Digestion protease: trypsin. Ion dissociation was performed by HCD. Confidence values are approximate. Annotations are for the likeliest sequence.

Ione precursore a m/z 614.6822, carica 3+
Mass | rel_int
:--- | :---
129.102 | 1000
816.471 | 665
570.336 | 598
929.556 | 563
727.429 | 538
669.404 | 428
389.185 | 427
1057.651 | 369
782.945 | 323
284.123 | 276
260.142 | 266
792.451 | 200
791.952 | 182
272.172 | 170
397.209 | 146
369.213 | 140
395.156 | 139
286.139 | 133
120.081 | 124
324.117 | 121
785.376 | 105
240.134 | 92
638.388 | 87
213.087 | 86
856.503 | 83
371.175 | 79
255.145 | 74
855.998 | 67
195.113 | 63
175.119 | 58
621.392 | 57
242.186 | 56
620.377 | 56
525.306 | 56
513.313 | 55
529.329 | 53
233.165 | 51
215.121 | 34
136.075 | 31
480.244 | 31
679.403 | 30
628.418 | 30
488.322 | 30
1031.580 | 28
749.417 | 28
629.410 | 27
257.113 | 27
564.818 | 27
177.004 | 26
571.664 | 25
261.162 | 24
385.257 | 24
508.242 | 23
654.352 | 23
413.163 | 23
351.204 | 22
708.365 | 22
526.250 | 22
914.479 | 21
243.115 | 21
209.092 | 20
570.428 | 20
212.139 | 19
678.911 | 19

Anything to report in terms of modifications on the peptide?
Negative.

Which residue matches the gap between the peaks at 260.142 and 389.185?
gap=129.043; residue=glutamate (E); residue mass=129.043

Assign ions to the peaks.
175.12 y1 +R
272.17 y2 +P
385.26 y3 +I
513.31 y4 +Q
570.34 y5 +G
669.40 y6 +V
816.47 y7 +F
929.56 y8 +L
1057.65 y9 +K
529.33 y9^2
621.39 y11^2 +AI
727.43 y13^2 +PD
791.95 y14^2 +E
856.00 y15^2 +K
260.14 b2 +MK
389.19 b3 +E
255.15 y2-NH3
782.95 y14-H2O^2
243.12 b2-NH3
371.18 b3-H2O
213.09 int(PD)
233.17 int(LF-CO)
242.19 int(IK)
261.16 int(LF)
284.12 int(PDA)
397.21 int(PDAI)
413.16 int(EPDA)
488.32 int(KLFV)
525.31 int(PDAIK)
638.39 int(PDAIKL)
120.08 imm(F)
792.45 y14^2 M+1
856.50 y15^2 M+1

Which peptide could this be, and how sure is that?
MKEPDAIKLFVGQIPR, 99%

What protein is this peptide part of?
CUGBP Elav-like family member 3 (CELF3, Q5SZQ8), residues 1 to 16.

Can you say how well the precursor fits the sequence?
The calculated m/z equals 614.6817; accordingly, the error equals +0.8 ppm.

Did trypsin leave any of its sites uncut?
The count is 2, after K2 and K8.

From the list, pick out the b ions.
b2 and b3.